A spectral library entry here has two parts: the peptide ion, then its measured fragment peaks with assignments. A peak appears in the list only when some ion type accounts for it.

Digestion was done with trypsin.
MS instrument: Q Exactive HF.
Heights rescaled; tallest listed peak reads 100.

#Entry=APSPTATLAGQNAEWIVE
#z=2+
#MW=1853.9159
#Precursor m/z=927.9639
| Peak m/z | Rel. Int. | assignment |
| ---: | ---: | ---: |
| 148.06 | 13 | y1 |
| 159.09 | 100 | Imm-W |
| 169.10 | 7 | b2 |
| 247.13 | 10 | y2 |
| 383.19 | 9 | internal-PSPT |
| 454.23 | 9 | b5 |
| 525.27 | 7 | b6 |
| 626.31 | 6 | b7 |
| 721.39 | 6 | b8-H2O |
| 810.44 | 16 | b9 |
| 995.52 | 9 | b11 |
| 1309.64 | 9 | b14 |
$$$$
Confidence in the match: firm